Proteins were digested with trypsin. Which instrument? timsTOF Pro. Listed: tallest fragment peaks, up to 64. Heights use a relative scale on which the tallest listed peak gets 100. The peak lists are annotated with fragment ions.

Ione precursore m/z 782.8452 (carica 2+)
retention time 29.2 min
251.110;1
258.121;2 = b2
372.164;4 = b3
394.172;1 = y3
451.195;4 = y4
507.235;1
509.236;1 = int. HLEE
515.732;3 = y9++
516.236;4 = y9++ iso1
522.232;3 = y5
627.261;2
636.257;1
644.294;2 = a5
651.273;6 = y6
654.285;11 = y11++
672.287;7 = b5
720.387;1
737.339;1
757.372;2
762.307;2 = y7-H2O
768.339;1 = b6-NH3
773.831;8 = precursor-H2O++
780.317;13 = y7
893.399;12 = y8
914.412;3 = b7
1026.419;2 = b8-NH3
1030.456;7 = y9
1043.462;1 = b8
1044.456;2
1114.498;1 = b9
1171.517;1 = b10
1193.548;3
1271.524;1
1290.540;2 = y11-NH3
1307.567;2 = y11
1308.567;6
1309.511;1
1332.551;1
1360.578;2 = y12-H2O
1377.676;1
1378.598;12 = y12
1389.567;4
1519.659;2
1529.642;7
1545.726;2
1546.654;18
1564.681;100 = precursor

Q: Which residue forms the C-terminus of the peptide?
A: Lysine, symbol K.

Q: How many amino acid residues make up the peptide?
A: 13 amino acid residues.

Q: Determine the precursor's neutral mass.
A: 1563.676 Da, the result of (m/z minus 1.00728) times 2.

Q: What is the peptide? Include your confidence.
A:
- WANYHLEEAGC[Carbamidomethyl]SK [99%]